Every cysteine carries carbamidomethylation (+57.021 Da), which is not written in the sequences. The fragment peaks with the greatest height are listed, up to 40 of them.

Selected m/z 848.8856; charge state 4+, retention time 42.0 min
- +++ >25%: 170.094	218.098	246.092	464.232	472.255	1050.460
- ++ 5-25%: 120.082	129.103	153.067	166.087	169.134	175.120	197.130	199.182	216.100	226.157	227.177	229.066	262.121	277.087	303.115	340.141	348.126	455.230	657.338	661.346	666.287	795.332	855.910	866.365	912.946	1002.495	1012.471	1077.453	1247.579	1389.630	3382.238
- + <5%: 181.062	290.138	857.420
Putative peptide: NMGNTSFNEVM[+15.9949]EAQLPSHGGPKPSAESDMGTR
Posterior probability: 90%
Mods: oxidation on M11 | Elemental formula: C138H218N42O52S3 | Theoretical neutral mass: 3391.4867 Da | Bond coverage: 11 of 31 | Order taken from the database: N1-M2, N4-L15, P16-H18, G19-K22, P23-S24, M29-T31
Ion assignments:
  175.12 y1
  464.23 y4
  290.14 y5^2
  666.29 y6
  795.33 y7
  866.37 y8
  1050.46 y10
  1389.63 y14
  855.91 y17^2
  246.09 b2
  303.12 b3
  229.07 b2-NH3
  1077.45 b10-NH3
  218.10 a2
  216.10 int NT
  226.16 int PK
  262.12 int FN
  277.09 int M[+15.9949]E
  348.13 int M[+15.9949]EA
  120.08 immonium F

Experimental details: Taxon: Homo sapiens. How were the ions fragmented? By HCD.